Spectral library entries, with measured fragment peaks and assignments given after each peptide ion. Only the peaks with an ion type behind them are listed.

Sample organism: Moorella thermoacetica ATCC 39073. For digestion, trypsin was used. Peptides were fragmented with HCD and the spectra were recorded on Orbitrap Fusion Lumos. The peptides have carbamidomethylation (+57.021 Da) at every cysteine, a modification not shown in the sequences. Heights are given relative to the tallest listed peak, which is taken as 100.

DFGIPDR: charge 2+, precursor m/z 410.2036
120.081	21	immonium F
158.092	5	y1-17
175.119	47	y1
213.087	5	internal PD
235.108	100	a2
263.103	22	b2
273.120	3	y2-17
320.124	26	b3
370.172	20	y3-17
387.199	72	y3
500.283	7	y4
557.304	95	y5
Reliability: highly likely, 90%

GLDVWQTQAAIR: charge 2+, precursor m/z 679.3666
143.118	20	a2
158.093	7	y1-17
159.092	10	immonium W
171.113	14	b2
175.119	19	y1
286.140	56	b3
288.202	4	y2
315.146	4	internal WQ
357.215	13	a4
359.238	6	y3
385.208	9	b4
430.278	9	y4
558.333	20	y5
571.292	6	b5
659.385	47	y6
769.436	6	y7-18
770.419	10	y7-17
787.444	61	y7
955.520	4	y8-18
956.498	6	y8-17
973.523	100	y8
1072.590	9	y9
1187.613	14	y10
Reliability: almost certain, 99%

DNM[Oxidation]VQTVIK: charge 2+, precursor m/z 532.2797
129.102	41	y1-18
130.087	46	y1-17
147.113	100	y1
183.113	25	internal TV-18
201.124	12	internal TV
212.066	17	b2-18
213.050	19	b2-17
230.077	60	b2
260.197	63	y2
311.171	19	internal VQT-18
313.115	14	b3-64
329.182	18	internal VQT
359.104	12	b3-18
359.265	23	y3
360.085	24	b3-17
377.113	67	b3
460.313	58	y4
500.279	22	parent-64(2+)
570.358	20	y5-18
571.346	41	y5-17
588.371	92	y5
687.440	100	y6
770.479	23	y7-64
834.472	31	y7
Reliability: highly likely, 90%

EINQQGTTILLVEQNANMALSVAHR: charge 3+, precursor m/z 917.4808
110.072	22	immonium H
175.119	84	y1
215.139	90	a2
225.123	23	b2-18
243.135	38	b2
312.178	27	y2
339.167	43	b3-18
356.194	22	internal INQ
383.216	64	y3
484.249	26	internal INQQ
569.318	63	y5
682.399	57	y6
753.442	48	y7
884.478	38	y8
998.515	65	y9
1069.563	100	y10
1183.602	72	y11
1311.662	58	y12
1440.703	97	y13
Reliability: almost certain, 99%

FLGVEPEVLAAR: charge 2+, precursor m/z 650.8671
120.081	23	immonium F
129.102	8	internal GV-28
143.118	3	internal LG-28
157.097	4	internal GV
157.134	3	internal LA-28
171.113	3	internal LG
175.119	7	y1
185.129	1	internal LA
185.165	5	internal VL-28
201.123	2	internal VE-28
213.160	1	internal VL
227.102	3	internal EP
229.120	2	internal VE
233.165	47	a2
246.155	1	y2
261.160	22	b2
270.182	3	internal LGV
286.141	4	internal GVE
317.193	4	y3
318.181	26	b3
326.170	4	internal VEP
378.224	9	y7(2+)
389.255	11	a4
399.224	3	internal LGVE
417.249	3	b4
430.279	5	y4
439.257	2	internal PEVL
529.347	8	y5
546.289	2	b5
658.390	4	y6
738.411	2	y7-17
755.441	100	y7
866.476	7	y8-18
884.483	50	y8
983.551	9	y9
1022.562	2	y10-18
1040.574	89	y10
1153.653	4	y11
Reliability: almost certain, 99%